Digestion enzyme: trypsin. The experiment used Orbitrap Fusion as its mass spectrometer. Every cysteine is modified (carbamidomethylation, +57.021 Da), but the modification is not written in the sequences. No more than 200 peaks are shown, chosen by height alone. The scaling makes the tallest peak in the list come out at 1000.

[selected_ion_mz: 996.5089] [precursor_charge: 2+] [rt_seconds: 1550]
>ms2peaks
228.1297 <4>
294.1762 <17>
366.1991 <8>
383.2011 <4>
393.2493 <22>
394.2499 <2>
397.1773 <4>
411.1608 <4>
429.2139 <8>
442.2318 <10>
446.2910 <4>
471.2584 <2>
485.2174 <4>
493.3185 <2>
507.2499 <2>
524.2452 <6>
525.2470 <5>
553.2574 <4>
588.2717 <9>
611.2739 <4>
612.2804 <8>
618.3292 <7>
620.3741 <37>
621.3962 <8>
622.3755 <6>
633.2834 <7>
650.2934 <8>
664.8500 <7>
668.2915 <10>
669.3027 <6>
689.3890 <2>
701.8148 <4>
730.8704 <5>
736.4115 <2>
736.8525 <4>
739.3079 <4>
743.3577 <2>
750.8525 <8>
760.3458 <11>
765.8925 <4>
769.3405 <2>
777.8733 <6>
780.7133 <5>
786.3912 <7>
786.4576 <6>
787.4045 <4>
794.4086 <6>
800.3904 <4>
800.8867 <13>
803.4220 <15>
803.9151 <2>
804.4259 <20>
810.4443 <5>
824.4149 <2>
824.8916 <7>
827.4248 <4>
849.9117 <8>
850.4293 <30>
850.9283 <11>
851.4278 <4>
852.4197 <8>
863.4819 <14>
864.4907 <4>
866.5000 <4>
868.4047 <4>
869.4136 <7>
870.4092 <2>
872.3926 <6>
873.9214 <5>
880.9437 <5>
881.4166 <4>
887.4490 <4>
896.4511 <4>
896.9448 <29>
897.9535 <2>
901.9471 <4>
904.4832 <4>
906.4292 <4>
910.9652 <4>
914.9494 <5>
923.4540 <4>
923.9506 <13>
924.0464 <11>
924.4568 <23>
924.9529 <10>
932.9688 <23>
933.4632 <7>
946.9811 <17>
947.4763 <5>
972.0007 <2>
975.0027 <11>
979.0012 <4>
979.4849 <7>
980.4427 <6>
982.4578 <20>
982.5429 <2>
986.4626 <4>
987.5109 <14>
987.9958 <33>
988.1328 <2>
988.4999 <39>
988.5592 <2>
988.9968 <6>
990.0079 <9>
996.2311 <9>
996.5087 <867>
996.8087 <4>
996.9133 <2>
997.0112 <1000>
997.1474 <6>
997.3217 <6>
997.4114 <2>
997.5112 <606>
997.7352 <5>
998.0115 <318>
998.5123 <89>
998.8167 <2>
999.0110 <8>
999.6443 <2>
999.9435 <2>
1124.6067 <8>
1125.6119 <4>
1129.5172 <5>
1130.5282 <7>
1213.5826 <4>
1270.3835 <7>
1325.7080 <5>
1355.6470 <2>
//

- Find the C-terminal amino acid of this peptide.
  K = lysine.

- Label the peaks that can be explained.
  y2+ (294.1762) | y3+ (393.2493) | y3+ 13C (394.2499) | internal GEHS (411.1608) | b5+ (524.2452) | b6+ (611.2739) | y6+ (620.3741) | b7-H2O+ (650.2934) | b7+ (668.2915) | b15++ (750.8525) | b8+ (769.3405) | y15-H2O++ (794.4086) | b16++ (800.3904) | y15++ (803.4220) | b17++ (849.9117) | y8+ (863.4819) | y8+ 13C (864.4907) | b9+ (868.4047) | y17-H2O++ (887.4490) | y17++ (896.4511) | b18-NH3++ (914.9494) | b18++ (923.4540) | y18++ (946.9811) | y18++ 13C (947.4763) | b10+ (982.4578) | parent-H2O++ (987.5109) | parent-NH3++ (987.9958) | parent-NH3++ 13C (988.4999) | parent-NH3++ 13C2 (988.9968) | parent++ (996.5087) | parent++ 13C (997.0112) | y10+ (1124.6067) | y10+ 13C (1125.6119) | b11+ (1129.5172) | b11+ 13C (1130.5282) | b13-NH3+ (1355.6470)

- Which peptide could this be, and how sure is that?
  VTGEHSGTVNFKDGAVVFK (confidence 99%)

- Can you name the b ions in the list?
  b5, b6, b7, b8, b9, b10, b11, b15, b16, b17 and b18.

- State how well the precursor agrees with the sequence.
  That is an error of -4.0 ppm, since the calculated m/z is 996.5129.

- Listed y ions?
  y2, y3, y6, y8, y10, y15, y17 and y18.

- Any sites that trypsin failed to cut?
  Yes: after K12 (1 in all).